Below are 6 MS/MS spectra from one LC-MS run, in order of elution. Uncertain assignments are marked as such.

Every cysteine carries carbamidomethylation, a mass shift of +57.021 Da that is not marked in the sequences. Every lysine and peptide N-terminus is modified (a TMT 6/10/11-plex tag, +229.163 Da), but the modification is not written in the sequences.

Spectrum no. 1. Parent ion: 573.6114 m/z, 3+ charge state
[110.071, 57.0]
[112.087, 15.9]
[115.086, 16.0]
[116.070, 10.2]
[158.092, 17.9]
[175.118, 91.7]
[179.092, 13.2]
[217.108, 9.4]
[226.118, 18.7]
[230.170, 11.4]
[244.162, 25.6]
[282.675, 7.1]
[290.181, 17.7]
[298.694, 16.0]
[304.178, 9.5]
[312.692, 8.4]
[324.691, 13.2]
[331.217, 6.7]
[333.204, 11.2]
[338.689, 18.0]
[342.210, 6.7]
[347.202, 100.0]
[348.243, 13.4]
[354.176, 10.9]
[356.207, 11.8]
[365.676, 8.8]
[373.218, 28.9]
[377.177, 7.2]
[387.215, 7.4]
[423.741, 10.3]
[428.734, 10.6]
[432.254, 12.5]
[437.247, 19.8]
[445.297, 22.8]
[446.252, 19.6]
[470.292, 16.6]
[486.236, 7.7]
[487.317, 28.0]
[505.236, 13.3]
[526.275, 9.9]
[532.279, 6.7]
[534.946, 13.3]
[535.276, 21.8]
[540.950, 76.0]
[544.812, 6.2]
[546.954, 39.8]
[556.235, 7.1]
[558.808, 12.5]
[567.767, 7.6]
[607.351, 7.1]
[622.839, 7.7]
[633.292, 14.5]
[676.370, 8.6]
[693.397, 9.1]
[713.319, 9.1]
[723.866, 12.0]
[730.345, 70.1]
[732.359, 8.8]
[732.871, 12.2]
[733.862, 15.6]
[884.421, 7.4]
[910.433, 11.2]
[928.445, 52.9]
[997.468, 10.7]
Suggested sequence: TRHS(ph)PTPQQSNR selected as M+1
Reliability: 40%
Close rivals: TRHSPTPQQS(ph)N(deam)R (10%); anything else (50%)
Marked peaks, taking the likeliest candidate: imm(H) (110.071) | imm(R-NH3) (112.087) | y1-NH3 (158.092) | y1 (175.118) | cleaved tag (230.170) | b2++ (244.162) | b3-NH3++ (304.178) | b3++ (312.692) | b1 (331.217) | b4-H3PO4++ (347.202) | internal PQQ (354.176) | b6-H3PO4++ (446.252) | b2-NH3 (470.292) | y4-H2O (486.236) | b2 (487.317) | b8-H3PO4++ (558.808) | b3-NH3 (607.351) | b9-H3PO4++ (622.839) | b4-H3PO4 (693.397) | y8-NH3 (910.433)

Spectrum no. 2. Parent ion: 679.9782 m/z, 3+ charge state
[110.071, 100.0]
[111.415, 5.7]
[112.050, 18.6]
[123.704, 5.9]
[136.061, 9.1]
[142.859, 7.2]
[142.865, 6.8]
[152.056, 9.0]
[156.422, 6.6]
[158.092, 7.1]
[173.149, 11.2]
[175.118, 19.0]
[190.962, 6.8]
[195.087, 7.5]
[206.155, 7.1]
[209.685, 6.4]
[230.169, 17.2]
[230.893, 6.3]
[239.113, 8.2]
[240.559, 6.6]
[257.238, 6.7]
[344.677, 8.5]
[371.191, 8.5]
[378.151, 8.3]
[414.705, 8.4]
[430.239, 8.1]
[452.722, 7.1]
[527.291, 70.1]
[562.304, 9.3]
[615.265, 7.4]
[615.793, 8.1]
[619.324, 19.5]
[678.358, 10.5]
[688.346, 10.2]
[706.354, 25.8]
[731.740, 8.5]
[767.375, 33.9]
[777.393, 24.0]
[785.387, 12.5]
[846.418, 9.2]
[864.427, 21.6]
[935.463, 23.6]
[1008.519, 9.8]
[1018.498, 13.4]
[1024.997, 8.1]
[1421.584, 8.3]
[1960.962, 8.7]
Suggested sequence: SSGTGSASATHGGGS(ph)PPGTR
Reliability: 98%
Marked peaks: imm(H) (110.071) | y1-NH3 (158.092) | y1 (175.118) | internal HG (195.087) | cleaved tag (230.169) | internal TH (239.113) | y4 (430.239) | y10-H3PO4++ (452.722) | y5 (527.291) | b4 (562.304) | b12++ (615.793) | b5 (619.324) | a6 (678.358) | b6-H2O (688.346) | b6 (706.354) | y9-H3PO4 (767.375) | b7 (777.393) | b8-H2O (846.418) | b8 (864.427) | b9 (935.463) | b10-H2O (1018.498)

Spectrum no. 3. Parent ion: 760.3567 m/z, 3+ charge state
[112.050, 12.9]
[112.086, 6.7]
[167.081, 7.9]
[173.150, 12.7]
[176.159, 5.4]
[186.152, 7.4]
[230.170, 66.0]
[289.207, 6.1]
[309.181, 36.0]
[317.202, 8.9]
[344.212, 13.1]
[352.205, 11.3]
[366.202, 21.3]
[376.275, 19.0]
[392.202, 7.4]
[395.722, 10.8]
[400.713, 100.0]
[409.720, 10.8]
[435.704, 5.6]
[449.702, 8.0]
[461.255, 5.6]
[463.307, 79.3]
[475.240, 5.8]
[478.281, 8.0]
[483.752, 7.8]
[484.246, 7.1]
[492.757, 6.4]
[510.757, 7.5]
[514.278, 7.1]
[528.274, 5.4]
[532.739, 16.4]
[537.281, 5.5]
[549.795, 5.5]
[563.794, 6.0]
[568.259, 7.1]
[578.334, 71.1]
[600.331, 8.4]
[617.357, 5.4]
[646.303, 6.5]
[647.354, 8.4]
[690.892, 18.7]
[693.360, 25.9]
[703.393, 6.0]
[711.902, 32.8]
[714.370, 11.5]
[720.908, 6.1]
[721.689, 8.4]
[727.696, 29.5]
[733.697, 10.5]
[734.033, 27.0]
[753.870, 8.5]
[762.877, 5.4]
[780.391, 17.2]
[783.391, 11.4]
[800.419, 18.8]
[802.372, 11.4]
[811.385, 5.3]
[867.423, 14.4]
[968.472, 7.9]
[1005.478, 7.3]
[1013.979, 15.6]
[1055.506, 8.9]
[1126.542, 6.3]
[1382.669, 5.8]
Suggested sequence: SSGRNS(ph)PSAASTSSNDSK selected as M+1
Reliability: 95%
Marked peaks: imm(R-NH3) (112.086) | cleaved tag (230.170) | a1 (289.207) | b4++ (309.181) | b1 (317.202) | b5++ (366.202) | y1 (376.275) | b6-H3PO4++ (400.713) | b6++ (449.702) | b3 (461.255) | y2 (463.307) | y7-H2O++ (475.240) | y7++ (484.246) | b8-H3PO4++ (492.757) | b9-H3PO4++ (528.274) | b8-H2O++ (532.739) | b10-H3PO4++ (563.794) | b9-H2O++ (568.259) | y3 (578.334) | b4-NH3 (600.331) | b4 (617.357) | b5-NH3 (714.370) | b6-H3PO4 (800.419)

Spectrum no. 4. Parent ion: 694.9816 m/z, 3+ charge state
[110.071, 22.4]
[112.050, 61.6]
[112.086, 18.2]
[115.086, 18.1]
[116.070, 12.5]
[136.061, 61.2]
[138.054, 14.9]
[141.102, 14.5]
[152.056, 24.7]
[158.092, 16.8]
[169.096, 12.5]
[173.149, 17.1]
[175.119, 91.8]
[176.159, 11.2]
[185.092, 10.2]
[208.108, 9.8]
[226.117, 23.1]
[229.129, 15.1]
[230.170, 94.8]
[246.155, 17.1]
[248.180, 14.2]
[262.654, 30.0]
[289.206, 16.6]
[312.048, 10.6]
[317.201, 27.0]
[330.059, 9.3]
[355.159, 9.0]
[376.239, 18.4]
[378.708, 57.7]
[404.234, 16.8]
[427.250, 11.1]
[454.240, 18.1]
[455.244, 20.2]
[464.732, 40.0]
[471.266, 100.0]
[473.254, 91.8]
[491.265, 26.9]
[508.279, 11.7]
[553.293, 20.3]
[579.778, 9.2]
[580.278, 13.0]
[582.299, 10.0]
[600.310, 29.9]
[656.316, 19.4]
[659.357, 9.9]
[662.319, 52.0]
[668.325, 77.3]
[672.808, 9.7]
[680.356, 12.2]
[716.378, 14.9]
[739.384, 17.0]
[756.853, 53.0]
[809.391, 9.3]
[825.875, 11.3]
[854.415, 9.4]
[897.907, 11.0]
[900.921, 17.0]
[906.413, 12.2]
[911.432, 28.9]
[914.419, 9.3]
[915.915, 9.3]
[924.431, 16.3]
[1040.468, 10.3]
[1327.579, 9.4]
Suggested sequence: SSS(ph)PAGETEGDREPQAR
Reliability: 98%
Marked peaks: imm(R-NH3) (112.086) | internal PA-CO (141.102) | y1-NH3 (158.092) | internal PA (169.096) | y1 (175.119) | internal PQ (226.117) | y2-NH3 (229.129) | cleaved tag (230.170) | y2 (246.155) | a1 (289.206) | b1 (317.201) | internal EPQ (355.159) | a2 (376.239) | y6++ (378.708) | b2 (404.234) | y4-NH3 (454.240) | y8++ (464.732) | y4 (471.266) | b3-H3PO4 (473.254) | y10++ (579.778) | y10++ isotope (580.278) | y5-H2O (582.299) | y5 (600.310) | prec-H3PO4+++ (662.319) | y12++ (672.808) | y6-NH3 (739.384) | y14++ (756.853) | y7-NH3 (854.415) | y8-NH3 (911.432) | y9-NH3 (1040.468) | y12-NH3 (1327.579)

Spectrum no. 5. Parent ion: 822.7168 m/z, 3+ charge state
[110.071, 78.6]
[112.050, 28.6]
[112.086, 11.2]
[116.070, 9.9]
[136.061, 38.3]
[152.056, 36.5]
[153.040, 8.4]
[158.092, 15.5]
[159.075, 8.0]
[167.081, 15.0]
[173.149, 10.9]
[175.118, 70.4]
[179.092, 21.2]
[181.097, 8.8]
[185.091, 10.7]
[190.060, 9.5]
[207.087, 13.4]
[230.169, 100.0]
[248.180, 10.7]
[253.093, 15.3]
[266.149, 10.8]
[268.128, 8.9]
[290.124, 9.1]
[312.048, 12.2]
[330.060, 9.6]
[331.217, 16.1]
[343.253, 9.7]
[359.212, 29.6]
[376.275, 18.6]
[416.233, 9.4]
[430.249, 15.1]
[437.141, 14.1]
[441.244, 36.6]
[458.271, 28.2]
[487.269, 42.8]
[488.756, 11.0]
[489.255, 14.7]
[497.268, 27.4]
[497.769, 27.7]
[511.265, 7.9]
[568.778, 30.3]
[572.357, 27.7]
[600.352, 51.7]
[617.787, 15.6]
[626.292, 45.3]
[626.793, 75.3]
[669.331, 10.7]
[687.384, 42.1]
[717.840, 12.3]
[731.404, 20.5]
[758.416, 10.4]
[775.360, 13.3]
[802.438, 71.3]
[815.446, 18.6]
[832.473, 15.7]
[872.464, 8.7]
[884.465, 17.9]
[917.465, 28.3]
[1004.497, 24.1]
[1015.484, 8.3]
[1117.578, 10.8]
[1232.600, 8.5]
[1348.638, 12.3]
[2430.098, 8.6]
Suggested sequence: EAGLSQS(ph)HDDLSNATATPSVR selected as M+1
Reliability: 98%
Marked peaks: imm(H) (110.071) | imm(R-NH3) (112.086) | y1-NH3 (158.092) | internal PS-H2O (167.081) | y1 (175.118) | internal PS (185.091) | cleaved tag (230.169) | internal HD (253.093) | a1 (331.217) | b1 (359.212) | b2 (430.249) | y4-NH3 (441.244) | y4 (458.271) | b3 (487.269) | b8-H3PO4++ (511.265) | b9-H3PO4++ (568.778) | a4 (572.357) | b4 (600.352) | b10-H3PO4++ (626.292) | b10-H3PO4++ isotope (626.793) | b5 (687.384) | y7 (731.404) | y8 (802.438) | b6 (815.446) | b7-H3PO4 (884.465)

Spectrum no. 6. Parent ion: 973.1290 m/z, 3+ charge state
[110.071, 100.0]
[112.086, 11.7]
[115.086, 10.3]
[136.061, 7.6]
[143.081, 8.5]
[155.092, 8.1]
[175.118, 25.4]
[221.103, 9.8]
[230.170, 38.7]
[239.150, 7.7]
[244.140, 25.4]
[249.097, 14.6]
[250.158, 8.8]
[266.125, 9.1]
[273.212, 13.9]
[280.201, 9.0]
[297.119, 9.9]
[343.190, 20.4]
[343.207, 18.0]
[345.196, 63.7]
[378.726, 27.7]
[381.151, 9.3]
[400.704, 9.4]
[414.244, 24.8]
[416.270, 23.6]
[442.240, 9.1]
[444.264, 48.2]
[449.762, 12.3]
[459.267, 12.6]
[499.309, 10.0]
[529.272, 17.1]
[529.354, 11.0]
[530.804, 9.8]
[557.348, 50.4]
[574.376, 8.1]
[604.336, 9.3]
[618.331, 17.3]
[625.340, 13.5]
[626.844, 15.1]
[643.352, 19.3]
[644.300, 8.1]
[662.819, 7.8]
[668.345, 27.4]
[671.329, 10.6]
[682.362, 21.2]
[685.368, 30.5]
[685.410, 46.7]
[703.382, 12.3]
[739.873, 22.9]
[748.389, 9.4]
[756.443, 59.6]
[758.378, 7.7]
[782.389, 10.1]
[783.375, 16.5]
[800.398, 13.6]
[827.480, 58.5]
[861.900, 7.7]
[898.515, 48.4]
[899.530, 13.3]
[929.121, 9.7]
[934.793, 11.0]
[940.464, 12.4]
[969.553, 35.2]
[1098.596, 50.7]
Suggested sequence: DVLQAAAAEHQDQGQEVN(deam)GEVRS(ph)R
Reliability: 90%
Marked peaks: imm(H) (110.071) | imm(R-NH3) (112.086) | internal AA-CO (115.086) | internal AA (143.081) | y1 (175.118) | cleaved tag (230.170) | y2-H3PO4 (244.140) | y4-H3PO4++ (250.158) | internal HQ (266.125) | y6-H3PO4++ (343.190) | b1 (345.196) | internal HQD (381.151) | y7-H3PO4++ (400.704) | a2 (416.270) | internal GEVR (442.240) | b2 (444.264) | y4-H3PO4 (499.309) | a3 (529.354) | b3 (557.348) | b10++ (618.331) | y12-H3PO4++ (671.329) | b11++ (682.362) | y6-H3PO4 (685.368) | b4 (685.410) | b12++ (739.873) | b5 (756.443) | y7-H3PO4 (800.398) | b6 (827.480) | b7 (898.515) | prec-H3PO4+++ (940.464) | b8 (969.553) | b9 (1098.596)

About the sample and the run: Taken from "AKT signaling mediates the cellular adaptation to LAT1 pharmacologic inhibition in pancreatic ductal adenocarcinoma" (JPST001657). Sample origin: Homo sapiens. The study asks how pancreatic cancer cells adapt to pharmacologic inhibition of the amino acid transporter LAT1. MIA PaCa-2 cells were treated with the LAT1 inhibitor JPH203, and a second experiment combined it with the AKT inhibitor MK-2206. Each experiment is one TMT-multiplexed set: the phosphoproteomics set was enriched by IMAC and run as several fractions, and the combination set was run as two runs. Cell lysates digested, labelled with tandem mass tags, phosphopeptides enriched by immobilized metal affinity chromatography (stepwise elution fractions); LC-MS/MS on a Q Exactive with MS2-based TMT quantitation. Digest: trypsin. Instrument: Q Exactive.